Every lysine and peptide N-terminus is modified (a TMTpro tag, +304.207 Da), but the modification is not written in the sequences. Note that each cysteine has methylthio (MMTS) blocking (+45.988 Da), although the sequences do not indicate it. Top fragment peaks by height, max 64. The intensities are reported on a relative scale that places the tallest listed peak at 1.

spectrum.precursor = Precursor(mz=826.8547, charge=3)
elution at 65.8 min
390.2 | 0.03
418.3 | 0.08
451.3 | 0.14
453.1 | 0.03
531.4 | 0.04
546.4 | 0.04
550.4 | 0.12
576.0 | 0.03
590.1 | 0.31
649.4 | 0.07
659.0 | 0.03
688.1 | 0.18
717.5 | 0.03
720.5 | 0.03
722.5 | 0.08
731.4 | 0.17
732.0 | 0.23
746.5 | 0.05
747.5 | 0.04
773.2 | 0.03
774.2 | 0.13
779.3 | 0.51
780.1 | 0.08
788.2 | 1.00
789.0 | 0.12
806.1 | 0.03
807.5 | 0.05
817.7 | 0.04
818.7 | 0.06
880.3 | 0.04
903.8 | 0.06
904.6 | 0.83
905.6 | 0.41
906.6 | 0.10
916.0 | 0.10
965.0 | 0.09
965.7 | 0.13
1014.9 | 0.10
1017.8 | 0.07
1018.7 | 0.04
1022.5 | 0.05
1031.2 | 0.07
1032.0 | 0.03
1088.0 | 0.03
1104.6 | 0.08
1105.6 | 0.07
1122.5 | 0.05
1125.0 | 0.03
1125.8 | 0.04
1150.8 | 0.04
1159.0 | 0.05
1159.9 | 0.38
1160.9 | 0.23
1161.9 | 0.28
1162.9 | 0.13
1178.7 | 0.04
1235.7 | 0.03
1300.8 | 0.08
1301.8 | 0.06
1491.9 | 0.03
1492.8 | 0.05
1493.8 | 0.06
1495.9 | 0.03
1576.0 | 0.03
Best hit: IQAEKPVSIPSAVVK 99%
Theoretical neutral mass: 2477.5403 Da | Mass error: +0.8 ppm | Share of listed intensity explained: 62% | Cleavages seen: 12 of 14 | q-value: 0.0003 | Source protein: Reticulon-3 (RTN3, O95197) | Position in protein: 519-533 | Species: Homo sapiens
Peaks accounted for:
390.2,a1
418.3,b1
451.3,y1
546.4,b2
550.4,y2
590.1,b5^2
649.4,y3
688.1,b7^2 or y14^3
720.5,y4
722.5,b8-H2O^2
731.4,b8^2
746.5,b4
779.3,b9-H2O^2
788.2,b9^2
807.5,y5
904.6,y6
905.6,y6 isotope
916.0,b12^2
965.0,b13^2
1014.9,b14^2
1031.2,y14^2
1104.6,y8
1105.6,y8 isotope
1178.7,b5
1300.8,y10
1301.8,y10 isotope

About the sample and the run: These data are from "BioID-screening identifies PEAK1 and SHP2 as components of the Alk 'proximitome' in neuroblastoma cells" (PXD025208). The sample originates from Homo sapiens. Conditions of this sample: strain: neuroblastoma cell line expressing inducible ALK-BirA*; material: cells; extract: streptavidin pull-down of biotinylated proteins. The peptides come from proteins digested with trypsin. Instrument: Orbitrap Fusion Lumos; fragmentation: CID. Fragments were measured at unit resolution, so match them within 0.5 m/z.